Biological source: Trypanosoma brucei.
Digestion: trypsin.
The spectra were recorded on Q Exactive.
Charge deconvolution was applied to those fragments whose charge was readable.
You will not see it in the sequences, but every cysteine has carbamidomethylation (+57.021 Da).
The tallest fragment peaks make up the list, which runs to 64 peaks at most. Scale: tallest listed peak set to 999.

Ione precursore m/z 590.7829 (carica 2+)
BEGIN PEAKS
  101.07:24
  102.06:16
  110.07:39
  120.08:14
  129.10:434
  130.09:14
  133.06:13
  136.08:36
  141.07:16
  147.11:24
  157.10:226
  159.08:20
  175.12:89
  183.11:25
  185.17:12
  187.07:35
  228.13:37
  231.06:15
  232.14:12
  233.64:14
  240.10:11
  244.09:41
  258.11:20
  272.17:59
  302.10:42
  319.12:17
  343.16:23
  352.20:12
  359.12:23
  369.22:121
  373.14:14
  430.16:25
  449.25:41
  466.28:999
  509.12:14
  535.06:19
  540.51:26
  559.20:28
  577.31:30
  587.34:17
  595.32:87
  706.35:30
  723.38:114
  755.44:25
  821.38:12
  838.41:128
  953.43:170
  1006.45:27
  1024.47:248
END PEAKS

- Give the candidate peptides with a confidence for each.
  GVADDQEPPPR (99%)

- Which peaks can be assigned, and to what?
  y4 466.28 | a2 129.10 | y9 1024.47 | b2 157.10 | y8 953.43 | y7 838.41 | y3 369.22 | y6 723.38 | y1 175.12 | y5 595.32 | y2 272.17 | int. ADD 302.10 | y4-NH3 449.25 | int. DQ 244.09 | b3 228.13 | int. AD 187.07 | y5-H2O 577.31 | y6-NH3 706.35 | b10 1006.45 | int. ADDQ 430.16 | immonium Q 101.07 | b4 343.16 | int. DDQ 359.12 | int. AD-CO 159.08 | int. QE 258.11 | immonium E 102.06 | int. DD 231.06 | int. DQE 373.14 | y3-NH3 352.20 | y7-NH3 821.38 | int. QE-H2O 240.10

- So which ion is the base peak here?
  m/z 466.28 is assigned as y4, that is, the last 4 residues (PPPR), charge 1+.